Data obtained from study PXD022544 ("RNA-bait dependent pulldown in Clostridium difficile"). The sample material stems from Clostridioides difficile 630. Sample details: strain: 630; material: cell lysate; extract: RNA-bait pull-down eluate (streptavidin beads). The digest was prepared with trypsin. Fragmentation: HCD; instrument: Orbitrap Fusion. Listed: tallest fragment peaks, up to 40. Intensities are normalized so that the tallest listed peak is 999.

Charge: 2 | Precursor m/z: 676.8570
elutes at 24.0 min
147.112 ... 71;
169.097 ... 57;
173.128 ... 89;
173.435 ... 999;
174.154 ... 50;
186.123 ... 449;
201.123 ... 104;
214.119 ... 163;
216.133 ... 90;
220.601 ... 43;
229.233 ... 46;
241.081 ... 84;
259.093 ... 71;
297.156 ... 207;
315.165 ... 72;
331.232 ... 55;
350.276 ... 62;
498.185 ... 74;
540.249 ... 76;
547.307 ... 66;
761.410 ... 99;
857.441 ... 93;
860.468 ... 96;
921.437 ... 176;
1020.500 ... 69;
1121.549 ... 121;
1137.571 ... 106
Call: SKNYVDVSEIAK
Posterior probability: 99%
Alternatives: -
Formula: C59H97N15O21 | Mass error: +0.8 ppm | Intensity explained: 16% | Backbone bonds with an ion: 5 of 11 | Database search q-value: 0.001 | Protein: Rna-binding protein (CD630_13110, W8W0T8) | Location: 268-279
Fragment matches: y1 at 147.112; y2-NH3 at 201.123; b2 at 216.133; y3 at 331.232; y5 at 547.307; y8 at 860.468; y10 at 1137.571